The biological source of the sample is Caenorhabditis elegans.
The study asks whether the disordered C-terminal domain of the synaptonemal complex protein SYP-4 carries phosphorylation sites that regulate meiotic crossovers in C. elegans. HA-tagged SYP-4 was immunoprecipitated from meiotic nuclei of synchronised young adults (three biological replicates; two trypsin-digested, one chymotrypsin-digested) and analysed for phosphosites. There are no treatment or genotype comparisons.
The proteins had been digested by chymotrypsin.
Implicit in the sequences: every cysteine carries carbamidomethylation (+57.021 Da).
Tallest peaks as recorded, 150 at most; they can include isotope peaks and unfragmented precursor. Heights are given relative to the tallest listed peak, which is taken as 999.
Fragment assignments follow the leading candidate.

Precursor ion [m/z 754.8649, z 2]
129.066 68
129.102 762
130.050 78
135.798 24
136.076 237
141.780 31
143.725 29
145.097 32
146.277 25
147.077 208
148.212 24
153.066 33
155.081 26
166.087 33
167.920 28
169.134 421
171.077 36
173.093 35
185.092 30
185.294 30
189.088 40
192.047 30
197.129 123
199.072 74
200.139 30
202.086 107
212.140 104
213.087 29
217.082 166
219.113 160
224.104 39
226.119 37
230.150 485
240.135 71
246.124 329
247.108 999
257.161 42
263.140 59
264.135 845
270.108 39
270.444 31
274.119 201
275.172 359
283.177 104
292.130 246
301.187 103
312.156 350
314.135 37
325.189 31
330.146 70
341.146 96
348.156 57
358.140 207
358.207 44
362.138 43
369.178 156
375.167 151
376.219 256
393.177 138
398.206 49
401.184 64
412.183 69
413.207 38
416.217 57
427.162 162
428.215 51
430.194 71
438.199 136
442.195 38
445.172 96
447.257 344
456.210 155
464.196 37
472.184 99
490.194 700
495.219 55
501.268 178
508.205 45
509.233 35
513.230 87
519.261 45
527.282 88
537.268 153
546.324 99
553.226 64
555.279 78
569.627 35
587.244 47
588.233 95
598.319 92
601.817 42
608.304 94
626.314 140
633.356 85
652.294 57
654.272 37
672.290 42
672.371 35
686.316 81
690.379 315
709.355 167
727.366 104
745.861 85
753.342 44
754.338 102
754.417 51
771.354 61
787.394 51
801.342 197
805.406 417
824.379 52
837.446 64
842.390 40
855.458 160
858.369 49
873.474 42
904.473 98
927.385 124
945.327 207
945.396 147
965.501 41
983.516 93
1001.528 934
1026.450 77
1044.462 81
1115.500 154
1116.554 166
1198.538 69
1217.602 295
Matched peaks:
y1: 147.077
y2: 275.172
y3: 376.219
y4: 447.257
y5: 546.324
y6: 633.356
y7: 690.379
y8: 805.406
y9: 904.473
y10: 1001.528
y10(2+): 501.268
y11: 1116.554
y12: 1217.602
b2: 292.130
b3: 393.177
b4: 508.205
y1-18: 129.066
y1-17: 130.050
y2-18: 257.161
y3-18: 358.207
y7-18: 672.371
y8-18: 787.394
y10-18: 983.516
b2-18: 274.119
b3-18: 375.167
b4-18: 490.194
b5-18: 587.244
b5-17: 588.233
b6-18: 686.316
b7-18: 801.342
b8-18: 858.369
b9-18: 945.396
b10-18: 1044.462
b11-18: 1115.500
a2: 264.135
p-18(2+): 745.861
int AT-28: 145.097
int AT-18: 155.081
int PV-28: 169.134
int AT: 173.093
int DP-28: 185.092
int TD-28: 189.088
int PV: 197.129
int TD-18: 199.072
int TK-18: 212.140
int DP: 213.087
int TD: 217.082
int TK: 230.150
int ATK-18: 283.177
int ATK: 301.187
int DPV: 312.156
int TDP: 314.135
int PVDG: 369.178
int PVDGS: 456.210
int PVDGSV: 555.279
immonium Y: 136.076
Candidate sequences:
- QYTDPVDGSVATKQ | almost certain
Mods: none; Elemental formula: C64H101N17O25; Intensity explained: 60%; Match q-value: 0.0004; Source protein: phosphoglucomutase (alpha-D-glucose-1,6-bisphosphate-dependent) (pgm-1, Q21742); Protein positions: 479-492